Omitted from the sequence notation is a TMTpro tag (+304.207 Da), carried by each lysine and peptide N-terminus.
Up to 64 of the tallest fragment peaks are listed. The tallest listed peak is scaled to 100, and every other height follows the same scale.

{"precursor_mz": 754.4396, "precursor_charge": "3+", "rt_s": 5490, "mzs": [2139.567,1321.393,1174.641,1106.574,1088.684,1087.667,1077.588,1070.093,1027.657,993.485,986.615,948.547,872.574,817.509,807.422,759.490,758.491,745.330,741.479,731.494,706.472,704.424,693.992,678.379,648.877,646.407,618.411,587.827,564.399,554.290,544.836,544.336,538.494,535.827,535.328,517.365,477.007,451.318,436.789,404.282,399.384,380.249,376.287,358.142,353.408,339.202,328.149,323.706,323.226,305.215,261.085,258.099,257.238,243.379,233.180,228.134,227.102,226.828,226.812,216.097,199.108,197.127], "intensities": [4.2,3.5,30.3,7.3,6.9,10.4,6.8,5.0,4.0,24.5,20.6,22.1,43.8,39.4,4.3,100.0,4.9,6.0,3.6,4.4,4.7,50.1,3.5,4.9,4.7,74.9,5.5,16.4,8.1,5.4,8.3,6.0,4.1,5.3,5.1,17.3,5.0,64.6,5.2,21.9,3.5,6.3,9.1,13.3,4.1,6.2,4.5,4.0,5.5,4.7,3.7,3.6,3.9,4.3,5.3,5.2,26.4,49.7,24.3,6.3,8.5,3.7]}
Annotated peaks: 451.32: y1, 704.42: y4, 817.51: y5, 948.55: y6, 1077.59: y7, 1174.64: y8, 587.83: y8^2, 404.28: b1, 517.37: b2, 646.41: b3, 759.49: b4, 872.57: b5, 986.62: b6, 1087.67: b7, 741.48: b4-H2O, 376.29: a1, 618.41: a3, 731.49: a4, 199.11: internal-TP, 216.10: internal-NT, 227.10: internal-PE, 228.13: internal-IN, 328.15: internal-TPE, 358.14: internal-PEM, 305.22: cleaved tag
Proposed peptides:
1) VLELINTPEMLN[Ammonia-loss]GVK (70%)

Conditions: Proteolytic enzyme: trypsin. Note that the instrument was Orbitrap Fusion Lumos.